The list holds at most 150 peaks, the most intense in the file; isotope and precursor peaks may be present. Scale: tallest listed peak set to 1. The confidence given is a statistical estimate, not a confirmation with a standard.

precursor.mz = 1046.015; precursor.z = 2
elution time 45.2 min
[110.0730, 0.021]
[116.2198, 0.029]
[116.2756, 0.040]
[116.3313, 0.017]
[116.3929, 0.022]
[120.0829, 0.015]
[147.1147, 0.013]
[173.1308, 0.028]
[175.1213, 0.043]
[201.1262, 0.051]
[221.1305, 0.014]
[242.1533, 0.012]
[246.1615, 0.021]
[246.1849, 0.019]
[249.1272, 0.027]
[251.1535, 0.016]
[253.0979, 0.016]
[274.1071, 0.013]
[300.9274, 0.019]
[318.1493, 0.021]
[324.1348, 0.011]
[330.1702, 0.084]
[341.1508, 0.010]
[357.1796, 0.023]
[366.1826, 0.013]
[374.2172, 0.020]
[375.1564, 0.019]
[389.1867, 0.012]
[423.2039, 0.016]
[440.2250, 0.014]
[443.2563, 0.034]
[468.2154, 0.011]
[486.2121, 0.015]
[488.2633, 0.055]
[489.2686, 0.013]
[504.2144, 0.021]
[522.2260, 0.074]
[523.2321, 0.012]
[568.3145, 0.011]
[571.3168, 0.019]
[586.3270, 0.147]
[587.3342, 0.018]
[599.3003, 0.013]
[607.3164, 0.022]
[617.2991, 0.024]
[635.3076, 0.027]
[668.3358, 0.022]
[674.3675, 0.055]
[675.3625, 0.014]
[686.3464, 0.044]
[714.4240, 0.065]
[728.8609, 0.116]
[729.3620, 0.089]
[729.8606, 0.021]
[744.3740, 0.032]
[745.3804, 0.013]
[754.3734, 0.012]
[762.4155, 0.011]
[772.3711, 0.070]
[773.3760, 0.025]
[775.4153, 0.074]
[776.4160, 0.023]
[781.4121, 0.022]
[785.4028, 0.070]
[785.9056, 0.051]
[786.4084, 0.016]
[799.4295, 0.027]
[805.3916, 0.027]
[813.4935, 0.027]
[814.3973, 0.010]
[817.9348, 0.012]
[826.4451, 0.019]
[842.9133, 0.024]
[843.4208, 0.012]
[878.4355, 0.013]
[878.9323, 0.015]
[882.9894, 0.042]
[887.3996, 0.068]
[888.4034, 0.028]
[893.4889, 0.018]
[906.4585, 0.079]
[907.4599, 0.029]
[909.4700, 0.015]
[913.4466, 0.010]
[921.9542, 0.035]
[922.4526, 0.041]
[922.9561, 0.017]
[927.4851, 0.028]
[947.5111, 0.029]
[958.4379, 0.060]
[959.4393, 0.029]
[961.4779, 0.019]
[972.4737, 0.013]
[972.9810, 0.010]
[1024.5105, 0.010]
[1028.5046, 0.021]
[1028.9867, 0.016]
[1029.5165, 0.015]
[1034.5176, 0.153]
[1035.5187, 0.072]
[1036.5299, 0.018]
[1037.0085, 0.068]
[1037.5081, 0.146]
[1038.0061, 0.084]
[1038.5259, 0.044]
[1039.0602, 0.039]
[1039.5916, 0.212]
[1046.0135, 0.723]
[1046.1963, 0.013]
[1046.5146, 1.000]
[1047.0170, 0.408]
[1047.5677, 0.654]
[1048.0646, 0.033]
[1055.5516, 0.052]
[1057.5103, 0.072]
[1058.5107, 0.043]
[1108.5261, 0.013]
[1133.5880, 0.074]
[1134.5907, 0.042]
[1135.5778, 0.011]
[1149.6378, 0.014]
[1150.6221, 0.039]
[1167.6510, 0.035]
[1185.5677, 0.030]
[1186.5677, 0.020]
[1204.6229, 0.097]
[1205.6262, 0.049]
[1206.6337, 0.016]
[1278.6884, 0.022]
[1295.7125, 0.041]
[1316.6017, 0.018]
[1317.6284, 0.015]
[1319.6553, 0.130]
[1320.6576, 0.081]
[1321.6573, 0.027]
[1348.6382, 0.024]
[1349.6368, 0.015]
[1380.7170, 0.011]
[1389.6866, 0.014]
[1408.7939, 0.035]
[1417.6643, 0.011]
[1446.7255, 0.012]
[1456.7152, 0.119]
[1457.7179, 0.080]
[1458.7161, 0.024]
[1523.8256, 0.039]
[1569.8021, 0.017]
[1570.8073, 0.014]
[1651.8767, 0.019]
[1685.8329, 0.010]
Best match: FTSADIHDAVQMTSVNQAR
Probability correct: 99%
PTMs: none
Chemical formula: C87H139N27O31S
Matched intensity: 67%
Backbone bonds with an ion: 17 of 18
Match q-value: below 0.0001
Order taken from the database: S14-V15
Explained peaks: 110.07 [H immonium] | 120.08 [F immonium] | 175.12 [y1] | 221.13 [a2] | 246.16 [y2] | 249.13 [b2] | 251.15 [int. IH] | 253.10 [int. HD] | 274.11 [int. SAD] | 318.15 [b3-H2O] | 324.13 [int. HDA] | 366.18 [int. DIH] | 374.22 [y3] | 375.16 [int. TSAD] | 389.19 [b4-H2O] | 423.20 [int. HDAV] | 488.26 [y4] | 489.27 [y4 isotope] | 504.21 [b5-H2O] | 522.23 [b5] | 523.23 [b5 isotope] | 607.32 [a6] | 617.30 [b6-H2O] | 635.31 [b6] | 674.37 [y6] | 728.86 [y13++] | 729.36 [y13++ isotope] | 729.86 [y13++ 2nd isotope] | 744.37 [a7] | 745.38 [a7 isotope] | 772.37 [b7] | 773.38 [b7 isotope] | 775.42 [y7] | 776.42 [y7 isotope] | 785.40 [y14++] | 785.91 [y14++ isotope] | 786.41 [y14++ 2nd isotope] | 842.91 [y15++] | 843.42 [y15++ isotope] | 878.44 [y16++] | 878.93 [y16++ isotope] | 887.40 [b8] | 888.40 [b8 isotope] | 906.46 [y8] | 907.46 [y8 isotope] | 913.45 [y17-NH3++] | 921.95 [y17++] | 922.45 [y17++ isotope] | 922.96 [y17++ 2nd isotope] | 958.44 [b9] | 959.44 [b9 isotope] | 972.47 [y18++] | 972.98 [y18++ isotope] | 1029.52 [a10] | 1034.52 [y9] | 1035.52 [y9 isotope] | 1036.53 [y9 2nd isotope] | 1037.01 [p-H2O++] | 1037.51 [p-NH3++] | 1038.01 [p-NH3++ isotope] | 1046.01 [p++] | 1046.51 [p++ isotope] | 1047.02 [p++ 2nd isotope] | 1057.51 [b10] | 1058.51 [b10 isotope] | 1133.59 [y10] | 1134.59 [y10 isotope] | 1185.57 [b11] | 1186.57 [b11 isotope] | 1204.62 [y11] | 1205.63 [y11 isotope] | 1206.63 [y11 2nd isotope] | 1316.60 [b12] | 1319.66 [y12] | 1320.66 [y12 isotope] | 1321.66 [y12 2nd isotope] | 1417.66 [b13] | 1456.72 [y13] | 1457.72 [y13 isotope] | 1458.72 [y13 2nd isotope] | 1569.80 [y14] | 1570.81 [y14 isotope]

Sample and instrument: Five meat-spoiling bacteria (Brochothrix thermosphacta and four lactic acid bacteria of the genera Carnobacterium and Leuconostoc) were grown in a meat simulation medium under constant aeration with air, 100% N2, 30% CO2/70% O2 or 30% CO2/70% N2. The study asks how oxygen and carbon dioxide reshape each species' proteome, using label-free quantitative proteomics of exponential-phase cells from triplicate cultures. Conditions of this sample: material: bacterial cells; medium: meat simulation medium; time: exponential growth phase. The proteins underwent trypsin digestion. The mass spectrometer used was Q Exactive HF-X, with HCD as the fragmentation method.